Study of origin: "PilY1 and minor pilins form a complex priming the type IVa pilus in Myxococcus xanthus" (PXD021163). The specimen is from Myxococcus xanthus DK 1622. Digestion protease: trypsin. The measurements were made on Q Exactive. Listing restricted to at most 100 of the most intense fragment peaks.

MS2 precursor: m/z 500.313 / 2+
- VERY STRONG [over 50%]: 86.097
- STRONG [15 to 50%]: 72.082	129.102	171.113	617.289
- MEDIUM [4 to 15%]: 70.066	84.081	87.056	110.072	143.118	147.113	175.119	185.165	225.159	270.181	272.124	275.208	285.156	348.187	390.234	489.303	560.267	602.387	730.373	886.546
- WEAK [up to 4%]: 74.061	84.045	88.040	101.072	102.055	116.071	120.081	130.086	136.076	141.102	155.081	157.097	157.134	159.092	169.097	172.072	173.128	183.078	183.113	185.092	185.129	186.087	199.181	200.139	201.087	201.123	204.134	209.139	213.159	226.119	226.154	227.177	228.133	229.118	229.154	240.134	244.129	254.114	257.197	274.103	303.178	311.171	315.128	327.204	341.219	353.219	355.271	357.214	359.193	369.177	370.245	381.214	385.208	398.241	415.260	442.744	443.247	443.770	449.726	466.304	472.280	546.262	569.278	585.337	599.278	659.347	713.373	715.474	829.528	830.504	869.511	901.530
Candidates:
  IGNLLVDKK (prob. 99%)
Modifications: none
Chemical formula: C45H82N12O13
Bond coverage: 8 of 8
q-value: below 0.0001
Protein match: Ribosomal silencing factor RsfS (rsfS, Q1DCX4)
Location: 16-24
Observed mass: 998.611 Da
Ions assigned:
mz,ion
72.082,Imm-V
84.081,Imm-K-NH3
86.097,Imm-L/I
87.056,Imm-N
88.040,Imm-D
129.102,y(1)-H2O
130.086,y(1)-NH3
143.118,a(2)
147.113,y(1)
171.113,b(2)
172.072,int GN
185.165,int LV-CO
199.181,int LL-CO
200.139,int NL-CO
213.159,int LV
227.177,int LL
228.133,int NL
244.129,int DK
257.197,y(2)-H2O
275.208,y(2)
285.156,b(3)
341.219,int NLL
370.245,a(4)
381.214,b(4)-NH3
390.234,y(3)
398.241,b(4)
415.260,y(7)²⁺
443.770,y(8)²⁺
472.280,y(4)-NH3
489.303,y(4)
602.387,y(5)
715.474,y(6)
869.511,y(8)-NH3